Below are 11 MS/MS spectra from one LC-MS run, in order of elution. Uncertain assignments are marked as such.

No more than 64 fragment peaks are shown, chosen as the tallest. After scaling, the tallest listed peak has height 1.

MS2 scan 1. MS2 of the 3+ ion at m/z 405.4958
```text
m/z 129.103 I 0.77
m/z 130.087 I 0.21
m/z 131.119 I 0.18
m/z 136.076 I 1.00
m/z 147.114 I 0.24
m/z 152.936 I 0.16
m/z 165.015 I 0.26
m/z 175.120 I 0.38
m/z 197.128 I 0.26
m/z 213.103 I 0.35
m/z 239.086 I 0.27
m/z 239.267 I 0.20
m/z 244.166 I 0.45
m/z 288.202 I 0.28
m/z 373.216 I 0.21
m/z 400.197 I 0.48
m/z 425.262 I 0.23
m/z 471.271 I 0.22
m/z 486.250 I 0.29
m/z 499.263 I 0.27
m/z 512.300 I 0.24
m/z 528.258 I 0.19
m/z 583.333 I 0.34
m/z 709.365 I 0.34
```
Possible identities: no reliable match
Measured neutral mass: 1213.466 Da

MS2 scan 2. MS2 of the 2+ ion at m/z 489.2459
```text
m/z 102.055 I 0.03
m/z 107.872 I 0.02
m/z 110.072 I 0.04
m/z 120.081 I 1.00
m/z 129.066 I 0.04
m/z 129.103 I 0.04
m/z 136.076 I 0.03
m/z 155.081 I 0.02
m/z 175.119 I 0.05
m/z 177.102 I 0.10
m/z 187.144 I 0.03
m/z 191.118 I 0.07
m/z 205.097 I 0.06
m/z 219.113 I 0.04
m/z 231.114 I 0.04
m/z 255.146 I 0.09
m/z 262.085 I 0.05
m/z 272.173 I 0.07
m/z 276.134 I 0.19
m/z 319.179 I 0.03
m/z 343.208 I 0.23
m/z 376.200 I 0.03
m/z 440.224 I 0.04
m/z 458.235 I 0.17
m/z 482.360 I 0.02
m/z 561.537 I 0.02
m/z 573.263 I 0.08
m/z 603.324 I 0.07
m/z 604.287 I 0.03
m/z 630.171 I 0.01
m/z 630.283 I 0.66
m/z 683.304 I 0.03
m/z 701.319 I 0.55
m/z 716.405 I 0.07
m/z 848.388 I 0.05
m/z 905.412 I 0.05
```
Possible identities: {"NM[Oxidation]ININSR": "weak, 55%", "something else": "weak, 45%"}
Measured neutral mass: 976.477 Da
Peak annotations: y5 (603.32), y6 (716.41), y1 (175.12), b2 (262.09), y3 (376.20)

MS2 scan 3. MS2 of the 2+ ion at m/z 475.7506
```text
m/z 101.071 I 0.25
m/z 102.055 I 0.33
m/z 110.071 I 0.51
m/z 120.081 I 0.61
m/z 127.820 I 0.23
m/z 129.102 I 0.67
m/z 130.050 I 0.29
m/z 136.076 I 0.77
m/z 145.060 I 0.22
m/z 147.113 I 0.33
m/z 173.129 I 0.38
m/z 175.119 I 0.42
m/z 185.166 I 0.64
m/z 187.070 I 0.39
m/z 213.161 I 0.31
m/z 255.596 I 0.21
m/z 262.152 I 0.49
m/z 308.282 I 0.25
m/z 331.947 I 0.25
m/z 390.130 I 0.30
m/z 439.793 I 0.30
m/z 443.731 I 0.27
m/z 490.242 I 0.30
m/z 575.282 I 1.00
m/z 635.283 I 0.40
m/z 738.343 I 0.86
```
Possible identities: {"VIYPTDSR": "moderate, 70%", "something else": "very weak, 30%"}
Measured neutral mass: 949.487 Da
Peak annotations: y5 (575.28), y6 (738.34), imm(Y) (136.08), a2 (185.17), y2 (262.15), y1 (175.12), b2 (213.16)

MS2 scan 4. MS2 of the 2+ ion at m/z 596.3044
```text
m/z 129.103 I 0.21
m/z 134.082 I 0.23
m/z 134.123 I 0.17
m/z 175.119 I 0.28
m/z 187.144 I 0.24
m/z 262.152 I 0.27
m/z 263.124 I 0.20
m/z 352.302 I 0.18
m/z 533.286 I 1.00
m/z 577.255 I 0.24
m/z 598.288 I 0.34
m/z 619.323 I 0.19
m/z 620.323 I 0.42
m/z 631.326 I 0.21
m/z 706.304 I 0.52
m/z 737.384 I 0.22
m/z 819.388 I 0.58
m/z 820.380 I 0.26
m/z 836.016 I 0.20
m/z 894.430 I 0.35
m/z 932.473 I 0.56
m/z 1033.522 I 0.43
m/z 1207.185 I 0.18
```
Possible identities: none found
Measured neutral mass: 1190.594 Da

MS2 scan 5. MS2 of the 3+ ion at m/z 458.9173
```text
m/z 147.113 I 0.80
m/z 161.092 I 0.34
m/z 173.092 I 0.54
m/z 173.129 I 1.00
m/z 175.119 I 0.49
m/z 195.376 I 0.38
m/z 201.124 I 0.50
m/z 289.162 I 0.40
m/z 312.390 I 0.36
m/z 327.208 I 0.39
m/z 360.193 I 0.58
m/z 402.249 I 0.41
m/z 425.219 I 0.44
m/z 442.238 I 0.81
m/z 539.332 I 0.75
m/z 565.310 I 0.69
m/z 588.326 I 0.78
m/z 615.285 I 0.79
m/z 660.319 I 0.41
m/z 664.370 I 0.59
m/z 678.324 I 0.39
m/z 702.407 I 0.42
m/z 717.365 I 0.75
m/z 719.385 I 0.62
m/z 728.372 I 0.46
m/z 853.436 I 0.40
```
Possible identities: unassigned
Measured neutral mass: 1373.730 Da

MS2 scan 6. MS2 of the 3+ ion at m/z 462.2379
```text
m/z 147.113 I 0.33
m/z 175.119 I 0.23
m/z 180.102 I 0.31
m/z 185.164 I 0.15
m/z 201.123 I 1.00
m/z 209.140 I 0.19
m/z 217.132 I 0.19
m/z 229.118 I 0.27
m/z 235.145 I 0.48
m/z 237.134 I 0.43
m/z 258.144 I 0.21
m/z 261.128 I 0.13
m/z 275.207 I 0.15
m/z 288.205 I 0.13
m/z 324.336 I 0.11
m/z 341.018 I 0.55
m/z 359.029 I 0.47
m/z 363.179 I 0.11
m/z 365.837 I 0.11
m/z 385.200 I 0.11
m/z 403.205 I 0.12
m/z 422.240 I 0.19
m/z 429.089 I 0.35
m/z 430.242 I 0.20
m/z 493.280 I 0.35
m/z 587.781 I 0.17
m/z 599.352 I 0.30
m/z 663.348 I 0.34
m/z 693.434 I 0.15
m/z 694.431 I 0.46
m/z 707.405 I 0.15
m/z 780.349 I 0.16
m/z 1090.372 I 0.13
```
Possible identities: no peptide assigned
Measured neutral mass: 1383.692 Da

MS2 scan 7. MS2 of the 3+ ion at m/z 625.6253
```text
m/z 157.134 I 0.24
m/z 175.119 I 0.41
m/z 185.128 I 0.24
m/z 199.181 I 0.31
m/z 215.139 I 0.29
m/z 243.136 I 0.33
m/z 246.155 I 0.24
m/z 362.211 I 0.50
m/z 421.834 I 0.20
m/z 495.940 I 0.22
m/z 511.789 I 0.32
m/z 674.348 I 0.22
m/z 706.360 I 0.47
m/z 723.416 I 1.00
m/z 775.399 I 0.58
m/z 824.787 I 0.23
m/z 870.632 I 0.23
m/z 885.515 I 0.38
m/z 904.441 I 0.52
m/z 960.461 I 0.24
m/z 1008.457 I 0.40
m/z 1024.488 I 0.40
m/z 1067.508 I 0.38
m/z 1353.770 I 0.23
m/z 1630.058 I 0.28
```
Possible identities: unknown
Measured neutral mass: 1873.854 Da

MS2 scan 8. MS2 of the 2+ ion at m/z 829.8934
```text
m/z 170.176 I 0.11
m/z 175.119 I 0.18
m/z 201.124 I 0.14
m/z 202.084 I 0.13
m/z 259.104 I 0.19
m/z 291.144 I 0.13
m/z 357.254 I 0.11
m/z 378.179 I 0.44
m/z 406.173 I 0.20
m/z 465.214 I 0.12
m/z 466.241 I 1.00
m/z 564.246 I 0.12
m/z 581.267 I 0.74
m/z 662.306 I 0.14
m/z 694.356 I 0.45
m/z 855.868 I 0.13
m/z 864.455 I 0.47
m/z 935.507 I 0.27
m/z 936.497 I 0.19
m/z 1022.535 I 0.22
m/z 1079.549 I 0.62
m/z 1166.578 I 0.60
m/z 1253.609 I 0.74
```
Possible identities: no confident match
Measured neutral mass: 1657.772 Da

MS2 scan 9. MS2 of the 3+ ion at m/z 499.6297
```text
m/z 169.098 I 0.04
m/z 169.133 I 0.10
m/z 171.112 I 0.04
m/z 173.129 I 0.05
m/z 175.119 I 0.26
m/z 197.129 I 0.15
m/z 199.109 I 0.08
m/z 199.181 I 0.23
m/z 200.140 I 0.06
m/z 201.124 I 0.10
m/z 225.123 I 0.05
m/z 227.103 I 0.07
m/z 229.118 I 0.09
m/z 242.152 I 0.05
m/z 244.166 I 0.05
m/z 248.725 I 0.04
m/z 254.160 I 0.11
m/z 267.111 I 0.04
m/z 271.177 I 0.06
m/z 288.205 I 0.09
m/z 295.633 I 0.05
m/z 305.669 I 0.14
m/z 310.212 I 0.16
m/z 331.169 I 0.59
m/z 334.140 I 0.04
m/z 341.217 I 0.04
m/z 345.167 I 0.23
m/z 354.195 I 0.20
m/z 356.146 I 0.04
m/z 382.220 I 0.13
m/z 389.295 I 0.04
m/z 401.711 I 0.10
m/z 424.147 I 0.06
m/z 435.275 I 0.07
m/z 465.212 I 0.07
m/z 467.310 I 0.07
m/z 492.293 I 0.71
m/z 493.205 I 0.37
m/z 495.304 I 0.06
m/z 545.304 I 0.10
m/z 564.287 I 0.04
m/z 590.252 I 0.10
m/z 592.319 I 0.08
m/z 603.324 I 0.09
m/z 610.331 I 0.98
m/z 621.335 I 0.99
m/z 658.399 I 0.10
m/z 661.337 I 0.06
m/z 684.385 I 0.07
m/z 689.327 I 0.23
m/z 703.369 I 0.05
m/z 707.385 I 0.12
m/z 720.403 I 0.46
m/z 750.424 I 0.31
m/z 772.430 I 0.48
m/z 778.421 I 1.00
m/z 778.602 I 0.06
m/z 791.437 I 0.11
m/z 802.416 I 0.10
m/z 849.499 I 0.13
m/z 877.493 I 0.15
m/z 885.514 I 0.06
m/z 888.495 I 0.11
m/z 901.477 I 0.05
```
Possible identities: none found
Measured neutral mass: 1495.867 Da

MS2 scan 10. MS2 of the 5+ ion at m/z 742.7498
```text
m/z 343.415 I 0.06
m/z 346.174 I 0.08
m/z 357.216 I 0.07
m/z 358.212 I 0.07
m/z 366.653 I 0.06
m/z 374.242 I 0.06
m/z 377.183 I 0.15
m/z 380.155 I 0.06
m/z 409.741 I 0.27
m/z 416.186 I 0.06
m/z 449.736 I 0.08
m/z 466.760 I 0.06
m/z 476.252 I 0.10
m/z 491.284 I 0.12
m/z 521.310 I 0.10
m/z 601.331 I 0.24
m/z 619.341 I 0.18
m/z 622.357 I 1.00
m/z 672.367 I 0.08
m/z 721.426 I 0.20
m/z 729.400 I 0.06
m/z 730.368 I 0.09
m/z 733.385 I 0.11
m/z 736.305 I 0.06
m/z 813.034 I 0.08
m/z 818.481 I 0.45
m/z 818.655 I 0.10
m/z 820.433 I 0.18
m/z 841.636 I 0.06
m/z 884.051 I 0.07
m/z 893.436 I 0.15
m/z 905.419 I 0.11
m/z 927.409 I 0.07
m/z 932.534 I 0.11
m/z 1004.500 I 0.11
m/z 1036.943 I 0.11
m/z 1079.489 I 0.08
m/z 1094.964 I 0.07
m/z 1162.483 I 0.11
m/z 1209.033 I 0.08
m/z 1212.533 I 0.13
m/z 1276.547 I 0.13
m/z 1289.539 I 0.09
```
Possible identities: no confident match
Measured neutral mass: 3708.713 Da

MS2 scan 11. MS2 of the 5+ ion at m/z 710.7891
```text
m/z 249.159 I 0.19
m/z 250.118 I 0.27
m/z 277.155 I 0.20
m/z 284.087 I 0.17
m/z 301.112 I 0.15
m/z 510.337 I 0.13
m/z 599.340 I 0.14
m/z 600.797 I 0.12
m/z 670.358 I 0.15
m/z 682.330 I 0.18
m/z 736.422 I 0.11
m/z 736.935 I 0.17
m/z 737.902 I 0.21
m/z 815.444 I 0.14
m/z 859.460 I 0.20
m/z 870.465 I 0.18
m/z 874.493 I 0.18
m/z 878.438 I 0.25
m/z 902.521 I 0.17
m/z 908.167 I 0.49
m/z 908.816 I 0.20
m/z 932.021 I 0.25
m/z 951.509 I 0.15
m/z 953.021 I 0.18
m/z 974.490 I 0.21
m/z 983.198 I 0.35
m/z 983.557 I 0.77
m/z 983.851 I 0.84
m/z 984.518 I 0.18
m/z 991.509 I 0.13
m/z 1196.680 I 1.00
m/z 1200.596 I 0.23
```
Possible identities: {"LLVNYPEPYRSEILDYLFKPNFGASLHILK": "weak, 60%", "something else": "weak, 40%"}
Measured neutral mass: 3548.909 Da
Peak annotations: y11 (1196.68), y25^3 (983.20), y16^2 (932.02), b16-H2O^2 (974.49), y15^2 (874.49), y4 (510.34), y13^2 (736.42)

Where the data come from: The sample is from Mus musculus. The protease here was trypsin. Setup: Orbitrap Exploris 480, HCD.